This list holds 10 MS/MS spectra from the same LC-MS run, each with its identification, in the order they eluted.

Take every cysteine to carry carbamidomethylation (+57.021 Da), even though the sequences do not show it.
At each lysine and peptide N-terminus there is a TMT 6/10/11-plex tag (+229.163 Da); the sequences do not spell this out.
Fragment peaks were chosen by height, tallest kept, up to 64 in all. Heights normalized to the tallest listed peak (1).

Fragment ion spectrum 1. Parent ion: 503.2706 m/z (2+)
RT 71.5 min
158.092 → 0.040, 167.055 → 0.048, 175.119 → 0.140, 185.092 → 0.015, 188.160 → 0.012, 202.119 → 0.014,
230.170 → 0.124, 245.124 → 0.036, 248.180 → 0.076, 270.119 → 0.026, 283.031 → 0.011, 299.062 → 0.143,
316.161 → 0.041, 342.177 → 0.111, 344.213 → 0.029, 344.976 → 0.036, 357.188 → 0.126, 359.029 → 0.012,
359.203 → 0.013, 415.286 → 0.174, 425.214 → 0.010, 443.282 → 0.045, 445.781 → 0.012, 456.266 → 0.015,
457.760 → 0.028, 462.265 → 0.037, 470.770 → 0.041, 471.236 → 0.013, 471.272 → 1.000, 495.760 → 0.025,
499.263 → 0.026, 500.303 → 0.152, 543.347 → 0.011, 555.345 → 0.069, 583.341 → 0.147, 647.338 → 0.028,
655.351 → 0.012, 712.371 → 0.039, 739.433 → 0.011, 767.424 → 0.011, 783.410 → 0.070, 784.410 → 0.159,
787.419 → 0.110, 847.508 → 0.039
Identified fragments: y1 175.119, y3 359.203, b2 344.213, b3 443.282, b4 500.303, b5 647.338, y1-NH3 158.092, y2-NH3 245.124, y3-NH3 342.177, y5-CH4SO 499.263, y7-CH4SO 655.351, b5-CH4SO 583.341, b7-CH4SO 767.424, a3 415.286, parent-CH4SO++ 471.272, tag ion 230.170
Plausible peptides:
1) GGVGM(ox)PSR (prob. 98%)
Theoretical neutral mass: 1004.5276 Da
Error: -1.0 ppm
Bond coverage: 5 of 7
Organism: Homo sapiens

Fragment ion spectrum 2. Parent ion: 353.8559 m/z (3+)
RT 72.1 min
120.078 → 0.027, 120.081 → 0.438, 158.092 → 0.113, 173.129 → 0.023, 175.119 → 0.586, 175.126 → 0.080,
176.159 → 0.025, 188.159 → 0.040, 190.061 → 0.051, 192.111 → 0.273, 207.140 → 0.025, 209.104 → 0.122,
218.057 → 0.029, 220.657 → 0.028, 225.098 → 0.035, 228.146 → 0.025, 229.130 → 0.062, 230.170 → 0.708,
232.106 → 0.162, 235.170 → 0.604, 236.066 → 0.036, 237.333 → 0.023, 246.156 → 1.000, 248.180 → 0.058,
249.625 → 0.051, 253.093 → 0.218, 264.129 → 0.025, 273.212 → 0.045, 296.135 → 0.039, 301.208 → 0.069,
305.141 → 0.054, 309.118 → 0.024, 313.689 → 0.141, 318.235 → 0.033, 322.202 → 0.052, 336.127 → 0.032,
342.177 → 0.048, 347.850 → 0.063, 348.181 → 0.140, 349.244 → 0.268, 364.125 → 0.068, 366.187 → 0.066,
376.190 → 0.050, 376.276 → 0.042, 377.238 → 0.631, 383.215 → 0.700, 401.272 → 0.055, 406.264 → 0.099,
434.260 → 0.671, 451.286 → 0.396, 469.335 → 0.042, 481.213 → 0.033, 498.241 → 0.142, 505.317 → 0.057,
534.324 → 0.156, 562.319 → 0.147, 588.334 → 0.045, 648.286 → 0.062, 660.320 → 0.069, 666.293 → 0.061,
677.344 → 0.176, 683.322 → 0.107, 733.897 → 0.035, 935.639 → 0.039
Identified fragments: y1 175.119, y2 246.156, y3 383.215, y3++ 192.111, y4 498.241, y4++ 249.625, y6 683.322, b1 377.238, b2 434.260, b3 562.319, b4 677.344, y1-NH3 158.092, y2-H2O 228.146, y2-NH3 229.130, y3-NH3 366.187, y4-NH3 481.213, y5-NH3++ 305.141, y6-NH3 666.293, b4-NH3 660.320, a1 349.244, a2 406.264, a3 534.324, parent-H2O+++ 347.850, parent-NH3+++ 348.181, int(HA) 209.104, int(DH-CO) 225.098, int(DH) 253.093, Imm-F 120.081, tag ion 230.170
Plausible peptides:
1) FGQDHAR (prob. 99%)
Theoretical neutral mass: 1058.5460 Da
Error: -0.2 ppm
Bond coverage: 6 of 6
Organism: Homo sapiens

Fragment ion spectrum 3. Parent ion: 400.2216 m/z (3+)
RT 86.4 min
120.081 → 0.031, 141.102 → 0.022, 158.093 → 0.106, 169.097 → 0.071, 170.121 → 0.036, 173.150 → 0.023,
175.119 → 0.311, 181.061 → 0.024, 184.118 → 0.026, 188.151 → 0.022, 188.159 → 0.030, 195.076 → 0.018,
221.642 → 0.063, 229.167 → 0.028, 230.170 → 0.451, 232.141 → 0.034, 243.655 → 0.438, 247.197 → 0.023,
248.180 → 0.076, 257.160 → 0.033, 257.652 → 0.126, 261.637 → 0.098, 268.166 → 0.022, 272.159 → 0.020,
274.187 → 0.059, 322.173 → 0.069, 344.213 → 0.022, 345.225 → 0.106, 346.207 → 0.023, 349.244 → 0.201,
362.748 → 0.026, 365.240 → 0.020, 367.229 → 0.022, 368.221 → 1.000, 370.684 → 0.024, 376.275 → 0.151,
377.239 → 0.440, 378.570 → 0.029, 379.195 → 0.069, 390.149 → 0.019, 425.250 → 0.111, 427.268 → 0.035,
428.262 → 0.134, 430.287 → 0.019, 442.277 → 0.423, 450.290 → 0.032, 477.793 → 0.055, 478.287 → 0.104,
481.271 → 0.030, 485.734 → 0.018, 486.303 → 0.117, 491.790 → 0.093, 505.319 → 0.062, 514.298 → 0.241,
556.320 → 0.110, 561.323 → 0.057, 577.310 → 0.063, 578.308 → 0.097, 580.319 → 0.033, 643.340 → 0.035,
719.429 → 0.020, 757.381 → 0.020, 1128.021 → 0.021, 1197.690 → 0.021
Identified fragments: y1 175.119, y2 274.187, y3 345.225, y4 442.277, y4++ 221.642, y5 556.320, b1 377.239, b2 514.298, b2++ 257.652, b3 643.340, b3++ 322.173, b4 757.381, b4++ 379.195, y1-NH3 158.093, y2-NH3 257.160, y4-NH3 425.250, b4-NH3++ 370.684, a1 349.244, a2 486.303, int(PA-CO) 141.102, int(PA) 169.097, int(PAV) 268.166, Imm-F 120.081, tag ion 230.170
Plausible peptides:
1) FHENPAVR (prob. 99%)
Theoretical neutral mass: 1197.6457 Da
Error: -2.3 ppm
Bond coverage: 7 of 7
Organism: Homo sapiens

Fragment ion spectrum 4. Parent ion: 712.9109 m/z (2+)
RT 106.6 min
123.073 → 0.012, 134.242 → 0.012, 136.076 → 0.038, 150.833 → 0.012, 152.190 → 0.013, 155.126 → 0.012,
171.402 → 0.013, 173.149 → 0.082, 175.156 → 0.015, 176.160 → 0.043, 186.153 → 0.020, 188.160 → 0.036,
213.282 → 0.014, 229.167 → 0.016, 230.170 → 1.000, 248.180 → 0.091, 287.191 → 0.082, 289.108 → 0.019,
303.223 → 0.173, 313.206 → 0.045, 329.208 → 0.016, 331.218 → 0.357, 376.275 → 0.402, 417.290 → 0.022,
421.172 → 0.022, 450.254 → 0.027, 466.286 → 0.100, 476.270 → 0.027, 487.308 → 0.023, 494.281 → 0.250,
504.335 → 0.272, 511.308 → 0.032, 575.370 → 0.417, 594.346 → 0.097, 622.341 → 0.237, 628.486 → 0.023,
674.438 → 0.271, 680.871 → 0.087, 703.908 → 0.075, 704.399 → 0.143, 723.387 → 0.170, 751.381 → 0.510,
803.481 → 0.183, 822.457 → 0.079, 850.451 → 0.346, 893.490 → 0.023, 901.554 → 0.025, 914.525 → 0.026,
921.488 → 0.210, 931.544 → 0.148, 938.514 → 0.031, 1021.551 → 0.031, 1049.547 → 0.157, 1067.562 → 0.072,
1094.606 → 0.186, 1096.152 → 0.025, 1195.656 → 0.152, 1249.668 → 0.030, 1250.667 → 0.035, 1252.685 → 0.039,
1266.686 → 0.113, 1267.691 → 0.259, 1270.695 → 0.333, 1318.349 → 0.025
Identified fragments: y1 376.275, y2 504.335, y3 575.370, y4 674.438, y5 803.481, y6 931.544, y7 1094.606, b1 331.218, b2 494.281, b3 622.341, b4 751.381, b5 850.451, b6 921.488, b7 1049.547, y2-NH3 487.308, y4-NH3++ 329.208, b2-H2O 476.270, a1 303.223, a2 466.286, a3 594.346, a4 723.387, a5 822.457, a6 893.490, a7 1021.551, parent-H2O++ 703.908, parent-NH3++ 704.399, int(YQE) 421.172, Imm-Y 136.076, tag ion 230.170
Plausible peptides:
1) TYQEVAQK (prob. 99%)
Theoretical neutral mass: 1423.8077 Da
Error: -0.3 ppm
Bond coverage: 7 of 7
Organism: Homo sapiens

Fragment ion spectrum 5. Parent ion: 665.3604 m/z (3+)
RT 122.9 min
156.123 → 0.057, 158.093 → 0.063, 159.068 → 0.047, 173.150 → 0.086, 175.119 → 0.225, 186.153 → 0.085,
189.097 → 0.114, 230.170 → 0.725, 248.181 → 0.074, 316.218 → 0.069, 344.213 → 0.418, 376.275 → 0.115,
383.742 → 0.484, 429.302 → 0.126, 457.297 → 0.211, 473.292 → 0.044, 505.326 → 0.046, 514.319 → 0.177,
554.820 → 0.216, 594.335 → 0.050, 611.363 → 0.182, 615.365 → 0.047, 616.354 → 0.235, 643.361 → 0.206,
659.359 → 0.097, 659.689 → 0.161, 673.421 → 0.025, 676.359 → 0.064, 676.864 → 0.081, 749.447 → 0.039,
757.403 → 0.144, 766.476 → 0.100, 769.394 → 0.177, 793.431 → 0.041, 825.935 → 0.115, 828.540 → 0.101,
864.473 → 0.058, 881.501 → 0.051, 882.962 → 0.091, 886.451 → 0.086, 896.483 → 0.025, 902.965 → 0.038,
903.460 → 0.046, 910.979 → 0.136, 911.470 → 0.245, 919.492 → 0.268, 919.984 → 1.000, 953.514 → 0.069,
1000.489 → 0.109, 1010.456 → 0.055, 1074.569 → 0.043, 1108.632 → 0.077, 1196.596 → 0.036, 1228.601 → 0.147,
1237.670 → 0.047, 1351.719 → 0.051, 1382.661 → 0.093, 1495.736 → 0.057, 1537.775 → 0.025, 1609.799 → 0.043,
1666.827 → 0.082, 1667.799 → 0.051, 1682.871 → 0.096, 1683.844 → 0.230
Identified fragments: y1 175.119, y4 766.476, y4++ 383.742, y5 881.501, y8 1108.632, y8++ 554.820, y9 1237.670, y10 1351.719, y10++ 676.359, y12 1537.775, y12++ 769.394, y13++ 825.935, b1 344.213, b2 457.297, b3 514.319, b4 643.361, b5 757.403, b6 886.451, b8 1000.489, b10 1228.601, b11++ 793.431, y1-NH3 158.093, y4-NH3 749.447, y5-NH3 864.473, a1 316.218, a2 429.302, a4 615.365, parent-H2O+++ 659.359, parent-NH3+++ 659.689, int(DK) 473.292, tag ion 230.170, y10++ 13C 676.864
Plausible peptides:
1) NIGENEGGIDKFSR (prob. 99%)
Theoretical neutral mass: 1993.0634 Da
Error: -2.0 ppm
Bond coverage: 11 of 13
Organism: Homo sapiens

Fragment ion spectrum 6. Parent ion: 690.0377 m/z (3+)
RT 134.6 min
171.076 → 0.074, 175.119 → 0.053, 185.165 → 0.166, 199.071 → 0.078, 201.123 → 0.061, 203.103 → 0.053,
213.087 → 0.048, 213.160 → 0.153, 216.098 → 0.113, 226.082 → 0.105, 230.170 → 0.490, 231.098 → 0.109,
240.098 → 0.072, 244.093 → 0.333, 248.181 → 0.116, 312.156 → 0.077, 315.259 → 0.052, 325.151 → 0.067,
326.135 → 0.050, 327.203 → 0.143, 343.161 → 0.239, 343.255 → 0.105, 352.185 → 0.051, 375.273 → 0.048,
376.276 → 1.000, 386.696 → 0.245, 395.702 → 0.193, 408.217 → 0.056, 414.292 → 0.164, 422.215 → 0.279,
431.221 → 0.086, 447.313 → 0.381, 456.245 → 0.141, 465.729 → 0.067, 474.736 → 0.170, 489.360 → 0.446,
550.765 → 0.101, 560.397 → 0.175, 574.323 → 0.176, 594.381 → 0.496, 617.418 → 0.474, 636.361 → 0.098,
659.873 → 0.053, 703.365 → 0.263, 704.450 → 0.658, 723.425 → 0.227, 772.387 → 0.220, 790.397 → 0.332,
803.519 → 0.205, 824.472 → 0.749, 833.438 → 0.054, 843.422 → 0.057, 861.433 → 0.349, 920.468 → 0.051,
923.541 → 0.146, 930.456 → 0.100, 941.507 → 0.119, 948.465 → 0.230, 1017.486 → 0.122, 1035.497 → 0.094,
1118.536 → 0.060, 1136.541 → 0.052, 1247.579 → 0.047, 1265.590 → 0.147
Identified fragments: y1 376.276, y2 489.360, y3 560.397, y4 617.418, y5 704.450, y6 803.519, b1 343.255, b2 414.292, b3 574.323, b4 703.365, b5 790.397, b6 861.433, b7 948.465, b8 1035.497, b9 1136.541, b10 1265.590, b5-H2O 772.387, b6-H2O 843.422, b7-H2O 930.456, b8-H2O 1017.486, b9-H2O 1118.536, b10-H2O 1247.579, a1 315.259, a6 833.438, a7 920.468, int(TE-CO) 203.103, int(TE-H2O) 213.087, int(SGA) 216.098, int(TE) 231.098, tag ion 230.170
Plausible peptides:
1) LACESASSTEVSGALK (prob. 99%)
Theoretical neutral mass: 2067.0924 Da
Error: -0.5 ppm
Bond coverage: 15 of 15
Organism: Homo sapiens

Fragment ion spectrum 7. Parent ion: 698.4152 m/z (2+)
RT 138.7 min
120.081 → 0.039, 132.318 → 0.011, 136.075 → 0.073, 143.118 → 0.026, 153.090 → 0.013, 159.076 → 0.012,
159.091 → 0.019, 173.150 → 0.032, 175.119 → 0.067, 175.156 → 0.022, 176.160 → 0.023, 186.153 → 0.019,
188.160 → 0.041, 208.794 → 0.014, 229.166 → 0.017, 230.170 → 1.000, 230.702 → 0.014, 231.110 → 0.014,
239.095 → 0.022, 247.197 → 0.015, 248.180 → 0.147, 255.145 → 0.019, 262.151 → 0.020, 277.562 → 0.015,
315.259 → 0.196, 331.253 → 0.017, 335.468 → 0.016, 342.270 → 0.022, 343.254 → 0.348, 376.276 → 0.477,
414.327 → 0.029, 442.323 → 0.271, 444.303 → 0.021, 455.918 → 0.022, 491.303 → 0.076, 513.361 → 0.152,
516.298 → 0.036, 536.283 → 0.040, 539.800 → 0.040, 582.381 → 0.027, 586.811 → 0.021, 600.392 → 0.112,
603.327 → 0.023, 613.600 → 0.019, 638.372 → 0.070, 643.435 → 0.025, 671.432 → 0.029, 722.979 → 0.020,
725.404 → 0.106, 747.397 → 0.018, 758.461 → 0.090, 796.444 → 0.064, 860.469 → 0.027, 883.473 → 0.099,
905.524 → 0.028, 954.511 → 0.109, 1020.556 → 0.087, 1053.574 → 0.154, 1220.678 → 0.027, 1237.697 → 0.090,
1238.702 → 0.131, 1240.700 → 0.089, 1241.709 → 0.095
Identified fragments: y1 376.276, y2 491.303, y3 638.372, y4 725.404, y5 796.444, y6 883.473, y7 954.511, y8 1053.574, b1 343.254, b2 442.323, b3 513.361, b4 600.392, b5 671.432, b6 758.461, b7 905.524, b8 1020.556, b4-H2O 582.381, a1 315.259, a2 414.327, a5 643.435, int(AS) 159.076, Imm-F 120.081, tag ion 230.170
Plausible peptides:
1) IVASASFDK (prob. 99%)
Theoretical neutral mass: 1394.8175 Da
Error: -1.2 ppm
Bond coverage: 8 of 8
Organism: Homo sapiens

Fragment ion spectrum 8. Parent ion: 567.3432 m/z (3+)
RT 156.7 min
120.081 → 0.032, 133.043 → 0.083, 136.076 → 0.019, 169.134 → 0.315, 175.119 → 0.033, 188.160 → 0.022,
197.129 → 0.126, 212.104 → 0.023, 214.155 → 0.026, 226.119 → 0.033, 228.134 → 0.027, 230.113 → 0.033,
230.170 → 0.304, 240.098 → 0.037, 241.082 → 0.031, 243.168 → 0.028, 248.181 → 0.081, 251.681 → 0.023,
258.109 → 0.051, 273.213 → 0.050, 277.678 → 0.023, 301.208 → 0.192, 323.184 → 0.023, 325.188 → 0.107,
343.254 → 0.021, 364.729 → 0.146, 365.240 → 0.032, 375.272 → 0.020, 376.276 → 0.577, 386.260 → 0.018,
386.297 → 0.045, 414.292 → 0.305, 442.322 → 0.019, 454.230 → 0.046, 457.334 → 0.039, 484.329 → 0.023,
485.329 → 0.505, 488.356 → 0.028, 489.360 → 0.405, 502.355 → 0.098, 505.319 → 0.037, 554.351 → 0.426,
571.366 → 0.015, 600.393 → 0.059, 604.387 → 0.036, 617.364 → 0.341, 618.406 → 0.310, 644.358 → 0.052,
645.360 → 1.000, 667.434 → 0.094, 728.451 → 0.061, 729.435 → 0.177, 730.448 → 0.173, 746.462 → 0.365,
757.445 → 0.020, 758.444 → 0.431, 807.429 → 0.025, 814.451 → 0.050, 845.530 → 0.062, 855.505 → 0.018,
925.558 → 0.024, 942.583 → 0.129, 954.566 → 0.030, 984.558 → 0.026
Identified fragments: y1 376.276, y2 489.360, y3 618.406, y4 746.462, y5 845.530, y6 942.583, b1 301.208, b2 414.292, b3 485.329, b4 645.360, b5 758.444, b6 855.505, b7 954.566, y3-H2O 600.393, y4-H2O 728.451, y4-NH3 729.435, y4-H2O++ 364.729, y6-NH3 925.558, a1 273.213, a2 386.297, a3 457.334, a4 617.364, a5 730.448, int(PV-CO) 169.134, int(PV) 197.129, int(VQ) 228.134, int(QE-CO) 230.113, int(QE-H2O) 240.098, int(QE) 258.109, int(PVQ) 325.188, int(PVQE) 454.230, Imm-C(cam) 133.043, tag ion 230.170
Plausible peptides:
1) ALACIPVQELK (prob. 99%)
Theoretical neutral mass: 1699.0108 Da
Error: -1.8 ppm
Bond coverage: 10 of 10
Organism: Homo sapiens

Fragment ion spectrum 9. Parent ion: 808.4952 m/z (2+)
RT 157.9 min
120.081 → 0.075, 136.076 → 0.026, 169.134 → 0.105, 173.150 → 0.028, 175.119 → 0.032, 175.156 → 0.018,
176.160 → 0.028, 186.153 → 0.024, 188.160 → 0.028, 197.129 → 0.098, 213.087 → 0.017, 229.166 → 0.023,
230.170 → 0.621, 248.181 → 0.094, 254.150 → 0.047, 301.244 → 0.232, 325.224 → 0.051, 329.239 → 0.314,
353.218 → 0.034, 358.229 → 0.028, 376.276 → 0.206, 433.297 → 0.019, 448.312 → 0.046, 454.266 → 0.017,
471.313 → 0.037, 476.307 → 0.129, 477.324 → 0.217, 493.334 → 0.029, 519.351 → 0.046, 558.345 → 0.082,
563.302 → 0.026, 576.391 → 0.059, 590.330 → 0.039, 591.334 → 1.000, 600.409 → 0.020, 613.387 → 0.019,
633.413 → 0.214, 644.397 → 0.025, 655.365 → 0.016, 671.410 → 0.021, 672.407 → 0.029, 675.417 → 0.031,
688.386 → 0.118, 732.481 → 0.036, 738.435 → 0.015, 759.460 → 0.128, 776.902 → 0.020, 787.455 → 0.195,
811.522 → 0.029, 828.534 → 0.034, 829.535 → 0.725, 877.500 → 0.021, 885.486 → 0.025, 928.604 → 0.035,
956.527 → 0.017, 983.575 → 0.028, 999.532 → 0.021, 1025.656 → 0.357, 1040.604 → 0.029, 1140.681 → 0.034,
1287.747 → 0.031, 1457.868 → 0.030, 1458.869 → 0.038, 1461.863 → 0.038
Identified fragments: y1 376.276, y2 477.324, y3 576.391, y4 633.413, y5 732.481, y6 829.535, y7 928.604, y8 1025.656, y9 1140.681, y10 1287.747, b1 329.239, b2 476.307, b3 591.334, b4 688.386, b5 787.455, b7 983.575, b8 1040.604, y5-NH3++ 358.229, y6-H2O 811.522, a1 301.244, a2 448.312, a5 759.460, int(PV-CO) 169.134, int(PV) 197.129, int(DP) 213.087, int(PVG) 254.150, int(VPVG) 353.218, int(PVGVT) 454.266, Imm-F 120.081, tag ion 230.170
Plausible peptides:
1) VFDPVPVGVTK (prob. 99%)
Theoretical neutral mass: 1614.9751 Da
Error: +0.5 ppm
Bond coverage: 10 of 10
Organism: Homo sapiens

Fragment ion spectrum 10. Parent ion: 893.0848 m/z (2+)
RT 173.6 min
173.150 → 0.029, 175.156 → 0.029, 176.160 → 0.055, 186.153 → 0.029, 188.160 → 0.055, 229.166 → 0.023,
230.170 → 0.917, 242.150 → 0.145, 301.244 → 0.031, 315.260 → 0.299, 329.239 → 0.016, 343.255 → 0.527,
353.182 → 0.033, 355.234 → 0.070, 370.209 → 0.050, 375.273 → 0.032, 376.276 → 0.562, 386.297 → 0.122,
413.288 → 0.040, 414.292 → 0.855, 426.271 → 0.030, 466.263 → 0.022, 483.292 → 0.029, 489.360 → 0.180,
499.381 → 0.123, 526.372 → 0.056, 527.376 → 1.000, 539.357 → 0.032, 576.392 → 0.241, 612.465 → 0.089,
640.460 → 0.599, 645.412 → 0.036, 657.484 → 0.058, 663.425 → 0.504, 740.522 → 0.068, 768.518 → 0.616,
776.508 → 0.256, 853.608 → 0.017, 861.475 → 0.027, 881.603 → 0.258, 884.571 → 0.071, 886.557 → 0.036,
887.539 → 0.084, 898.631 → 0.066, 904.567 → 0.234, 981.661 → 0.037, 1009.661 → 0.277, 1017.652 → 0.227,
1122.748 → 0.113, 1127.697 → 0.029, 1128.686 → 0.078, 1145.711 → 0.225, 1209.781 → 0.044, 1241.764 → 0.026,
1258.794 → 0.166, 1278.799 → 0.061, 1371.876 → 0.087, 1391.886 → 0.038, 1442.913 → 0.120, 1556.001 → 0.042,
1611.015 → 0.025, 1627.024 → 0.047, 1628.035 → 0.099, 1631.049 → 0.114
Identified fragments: y1 376.276, y2 489.360, y3 576.392, y4 663.425, y5 776.508, y6 904.567, y7 1017.652, y8 1145.711, y9 1258.794, y10 1371.876, y11 1442.913, b1 343.255, b2 414.292, b3 527.376, b4 640.460, b5 768.518, b6 881.603, b7 1009.661, b8 1122.748, b9 1209.781, y4-H2O 645.412, y6-H2O 886.557, y6-NH3 887.539, y8-H2O 1127.697, y8-NH3 1128.686, y9-NH3 1241.764, b10-H2O 1278.799, b11-H2O 1391.886, a1 315.260, a2 386.297, a3 499.381, a4 612.465, a5 740.522, a6 853.608, a7 981.661, parent-NH3++ 884.571, int(IQ) 242.150, int(LIQ) 355.234, int(QLQ) 370.209, int(ALIQ) 426.271, int(IQLQ) 483.292, tag ion 230.170
Plausible peptides:
1) LALIQLQISSIK (prob. 99%)
Theoretical neutral mass: 1784.1541 Da
Error: +0.5 ppm
Bond coverage: 11 of 11
Organism: Homo sapiens

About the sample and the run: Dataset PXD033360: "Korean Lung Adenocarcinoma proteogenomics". Taxonomy: Homo sapiens. Sample conditions: material: lung tissue; clinical group: never-smoker lung adenocarcinoma without EGFR or ALK alteration; extract: tryptic peptides, high-pH reversed-phase fraction, global proteome; fraction: 14. The peptides result from digestion with trypsin. Acquisition: HCD on Q Exactive.